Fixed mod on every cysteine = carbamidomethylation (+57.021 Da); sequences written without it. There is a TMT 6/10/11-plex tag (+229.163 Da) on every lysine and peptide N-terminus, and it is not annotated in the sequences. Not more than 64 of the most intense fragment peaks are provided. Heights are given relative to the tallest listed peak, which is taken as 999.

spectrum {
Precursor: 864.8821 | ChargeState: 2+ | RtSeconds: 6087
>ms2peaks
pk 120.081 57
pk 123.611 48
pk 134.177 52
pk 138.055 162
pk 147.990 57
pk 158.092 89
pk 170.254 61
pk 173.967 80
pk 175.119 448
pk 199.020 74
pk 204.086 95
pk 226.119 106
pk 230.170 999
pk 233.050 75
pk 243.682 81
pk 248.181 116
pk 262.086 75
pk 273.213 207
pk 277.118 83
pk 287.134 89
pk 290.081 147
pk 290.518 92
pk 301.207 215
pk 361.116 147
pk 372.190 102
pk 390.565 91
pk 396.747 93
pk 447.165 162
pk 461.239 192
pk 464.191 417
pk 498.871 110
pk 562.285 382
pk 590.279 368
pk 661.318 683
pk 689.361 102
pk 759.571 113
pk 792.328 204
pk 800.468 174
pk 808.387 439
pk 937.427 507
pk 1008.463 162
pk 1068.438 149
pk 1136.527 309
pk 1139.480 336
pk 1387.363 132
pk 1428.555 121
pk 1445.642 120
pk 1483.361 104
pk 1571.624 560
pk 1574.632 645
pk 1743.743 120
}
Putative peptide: ACEAFEAQECER, probability 99%
Elemental formula: C67[13C]4H110N19[15N]O26S2
Calculated mass: 1727.7446 Da
Precursor mass error: +2.9 ppm
Matched intensity: 66%
Bond coverage: 10 of 11
From protein: Proline-serine-threonine phosphatase-interacting protein 2 (PSTPIP2, Q9H939)
Residues: 212-223
Species: Homo sapiens
Ions assigned:
- intact tag, 230.170
- b4, 661.318
- b6, 937.427
- y1, 175.119
- b5, 808.387
- y3, 464.191
- a3, 562.285
- b3, 590.279
- y9, 1139.480
- b8, 1136.527
- b1, 301.207
- a1, 273.213
- y6, 792.328
- b2, 461.239
- b7, 1008.463
- y3-NH3, 447.165
- y8, 1068.438
- CE internal, 290.081
- CEA internal, 361.116
- y11, 1428.555
- y1-NH3, 158.092
- y2-NH3, 287.134
- FE internal, 277.118
- CE-CO internal, 262.086
- imm F, 120.081

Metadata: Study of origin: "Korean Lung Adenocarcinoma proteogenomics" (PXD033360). Sample from Homo sapiens. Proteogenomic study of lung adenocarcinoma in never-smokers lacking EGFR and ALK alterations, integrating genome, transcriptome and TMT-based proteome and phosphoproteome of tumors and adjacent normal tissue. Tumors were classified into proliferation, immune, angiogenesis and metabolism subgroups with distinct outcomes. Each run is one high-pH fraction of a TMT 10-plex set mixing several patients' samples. Sample details: material: lung tissue; clinical group: never-smoker lung adenocarcinoma without EGFR or ALK alteration; extract: tryptic peptides, high-pH reversed-phase fraction, global proteome; fraction: 2. Proteolysis was carried out with trypsin. The instrument was Q Exactive, and the fragmentation method was HCD.